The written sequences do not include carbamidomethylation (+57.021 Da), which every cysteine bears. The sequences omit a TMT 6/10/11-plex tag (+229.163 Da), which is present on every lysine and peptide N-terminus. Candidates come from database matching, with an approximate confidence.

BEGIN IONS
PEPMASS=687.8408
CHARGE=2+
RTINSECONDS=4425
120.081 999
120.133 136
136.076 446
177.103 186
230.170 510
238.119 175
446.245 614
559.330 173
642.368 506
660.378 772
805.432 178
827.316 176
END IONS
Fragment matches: immonium F 120.081 | b4 660.378 | b2 446.245 | cleaved tag 230.170 | b4-H2O 642.368 | immonium Y 136.076 | b5-H2O 805.432 | b3 559.330
First choice: TDITYPTGFM
Match probability: 0.80
Measured neutral mass: 1373.667 Da

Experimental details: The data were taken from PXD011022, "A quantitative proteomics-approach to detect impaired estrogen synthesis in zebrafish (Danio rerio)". Sample from Danio rerio. Sample details: material: liver; time: 21 days exposure. Digest: trypsin. Mass spectrometer used: Q Exactive.